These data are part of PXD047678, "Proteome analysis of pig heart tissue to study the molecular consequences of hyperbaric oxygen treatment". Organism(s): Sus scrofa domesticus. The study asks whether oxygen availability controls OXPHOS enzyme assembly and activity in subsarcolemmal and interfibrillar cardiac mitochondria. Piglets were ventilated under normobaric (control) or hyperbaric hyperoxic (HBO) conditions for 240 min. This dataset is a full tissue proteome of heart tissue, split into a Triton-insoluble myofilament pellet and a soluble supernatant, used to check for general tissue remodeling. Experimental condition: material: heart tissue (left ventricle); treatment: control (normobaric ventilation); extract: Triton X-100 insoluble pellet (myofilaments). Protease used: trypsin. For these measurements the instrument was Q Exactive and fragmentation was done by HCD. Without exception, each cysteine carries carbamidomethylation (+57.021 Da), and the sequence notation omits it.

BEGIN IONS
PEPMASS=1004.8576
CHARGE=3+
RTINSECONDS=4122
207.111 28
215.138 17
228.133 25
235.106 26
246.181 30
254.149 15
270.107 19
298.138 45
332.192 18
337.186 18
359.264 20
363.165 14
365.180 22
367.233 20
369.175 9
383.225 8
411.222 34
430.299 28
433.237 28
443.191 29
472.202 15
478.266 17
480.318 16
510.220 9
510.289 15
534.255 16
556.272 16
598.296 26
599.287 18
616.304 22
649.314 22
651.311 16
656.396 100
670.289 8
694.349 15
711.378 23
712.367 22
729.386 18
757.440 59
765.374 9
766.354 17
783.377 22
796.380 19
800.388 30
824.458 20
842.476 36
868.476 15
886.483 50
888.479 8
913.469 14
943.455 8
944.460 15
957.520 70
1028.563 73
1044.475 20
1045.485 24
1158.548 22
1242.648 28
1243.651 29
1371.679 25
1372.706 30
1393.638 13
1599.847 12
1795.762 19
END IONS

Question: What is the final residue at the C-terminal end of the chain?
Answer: Lysine, symbol K.

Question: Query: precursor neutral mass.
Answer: It is 3011.551 Da, since (m/z − 1.00728) × 3 gives that value.

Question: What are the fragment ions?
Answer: y2 246.181 | y3 359.264 | y4 430.299 | y6 656.396 | y7 757.440 | y8 886.483 | y9 957.520 | y10 1028.563 | y12 1242.648 | y13 1371.679 | b2 235.106 | b3 363.165 | b6 616.304 | b7 729.386 | b8 842.476 | y8-H2O 868.476 | b6-H2O 598.296 | b6-NH3 599.287 | b7-H2O 711.378 | b7-NH3 712.367 | b8-H2O 824.458 | a2 207.111 | internal NI 228.133 | internal GPV 254.149 | internal PEA 298.138 | internal GPVL 367.233 | internal PEAI 411.222 | internal NIED 472.202 | internal PVLIG 480.318 | internal PEAIV 510.289 | y12 isotope 1243.651

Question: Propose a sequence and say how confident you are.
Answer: {"SFQGPVLIGSSQGGVNIEDVAAETPEAIVK": "high, 99%"}

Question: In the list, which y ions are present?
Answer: y2, y3, y4, y6, y7, y8, y9, y10, y12 and y13.

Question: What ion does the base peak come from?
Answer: The peak at m/z 656.396 belongs to y6, i.e. the last 6 residues (PEAIVK), charge 1+.

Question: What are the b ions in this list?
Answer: b2, b3, b6, b7 and b8.

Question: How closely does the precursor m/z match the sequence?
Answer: The theoretical m/z is 1004.8557, which gives an error of +1.9 ppm.